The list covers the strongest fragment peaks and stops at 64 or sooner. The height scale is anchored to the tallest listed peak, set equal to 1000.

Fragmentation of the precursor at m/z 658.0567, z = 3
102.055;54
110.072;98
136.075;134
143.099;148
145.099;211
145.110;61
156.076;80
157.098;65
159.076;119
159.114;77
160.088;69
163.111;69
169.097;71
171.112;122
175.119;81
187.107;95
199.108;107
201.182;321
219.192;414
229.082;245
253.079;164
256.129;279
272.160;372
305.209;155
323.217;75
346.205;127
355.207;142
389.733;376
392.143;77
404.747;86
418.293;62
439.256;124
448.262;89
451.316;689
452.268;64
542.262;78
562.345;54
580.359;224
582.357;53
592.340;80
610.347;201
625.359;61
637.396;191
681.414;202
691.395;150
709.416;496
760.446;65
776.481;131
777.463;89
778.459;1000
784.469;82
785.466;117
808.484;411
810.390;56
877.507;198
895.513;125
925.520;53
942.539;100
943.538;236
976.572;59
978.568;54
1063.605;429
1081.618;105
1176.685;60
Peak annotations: 102.055 [imm E] | 159.076 [GT internal] | 169.097 [VS-H2O internal] | 171.112 [PT-CO internal] | 187.107 [VS internal] | 199.108 [PT internal] | 389.733 [y4++] | 451.316 [y1] | 562.345 [y2-H2O] | 580.359 [y2] | 582.357 [a3] | 592.340 [b3-H2O] | 610.347 [b3] | 709.416 [b4] | 760.446 [y4-H2O] | 778.459 [y4] | 808.484 [b5] | 877.507 [b6-H2O] | 895.513 [b6] | 976.572 [b7-H2O] | 978.568 [y6] | 1063.605 [b8-H2O] | 1081.618 [b8] | 1176.685 [b9-H2O]
Best match: [iTRAQ8plex]-FGTVVSVSIPTEK[iTRAQ8plex]
How sure: almost certain
Mods: an iTRAQ 8-plex tag on the N-terminus and an iTRAQ 8-plex tag on K13; Error: -1.0 ppm; Explained intensity: 49%; Cleavages seen: 9 of 12; Order taken from the database: F1-T3, P10-T11

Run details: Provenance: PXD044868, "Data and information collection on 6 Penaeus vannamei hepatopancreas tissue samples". Taxonomy: Penaeus vannamei. The sample: material: hepatopancreas; treatment: white spot syndrome virus infection; time: 12 h post infection. Cleavage enzyme: trypsin. MS/MS acquired on Q Exactive HF.